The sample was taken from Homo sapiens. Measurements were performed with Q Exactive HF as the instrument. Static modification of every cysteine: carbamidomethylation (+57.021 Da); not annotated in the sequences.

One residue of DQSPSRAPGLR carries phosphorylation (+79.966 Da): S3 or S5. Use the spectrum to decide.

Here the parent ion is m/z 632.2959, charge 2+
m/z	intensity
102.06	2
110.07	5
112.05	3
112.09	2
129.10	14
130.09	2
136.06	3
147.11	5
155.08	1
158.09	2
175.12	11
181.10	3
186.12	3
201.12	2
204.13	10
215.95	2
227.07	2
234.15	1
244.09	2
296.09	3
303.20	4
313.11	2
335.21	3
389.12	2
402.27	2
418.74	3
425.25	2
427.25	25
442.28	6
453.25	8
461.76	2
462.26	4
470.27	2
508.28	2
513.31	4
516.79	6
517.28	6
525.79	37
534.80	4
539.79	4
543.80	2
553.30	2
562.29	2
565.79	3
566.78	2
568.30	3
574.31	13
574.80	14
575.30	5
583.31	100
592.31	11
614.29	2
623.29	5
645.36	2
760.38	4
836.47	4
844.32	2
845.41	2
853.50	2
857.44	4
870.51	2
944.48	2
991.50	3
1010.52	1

The peptide is DQS(+79.97)PSRAPGLR; the site is S3. With the modification on S3 there is a fit to y8^2 at 427.25 and y8 at 853.50; with it on S5 there is not.

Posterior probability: 99%
Peak assignments: 112.09 is immonium R-NH3 | 155.08 is int(PG) | 158.09 is y1-NH3 | 175.12 is y1 | 227.07 is b2-NH3 | 244.09 is b2 | 313.11 is b3-H3PO4 | 335.21 is y6^2 | 418.74 is y8-NH3^2 | 425.25 is y4-NH3 | 427.25 is y8^2 | 442.28 is y4 | 461.76 is y9-H3PO4^2 | 513.31 is y5 | 525.79 is y10-H3PO4^2 | 583.31 is parent-H3PO4^2 | 623.29 is parent-H2O^2 | 836.47 is y8-NH3 | 853.50 is y8 | 991.50 is b10-H3PO4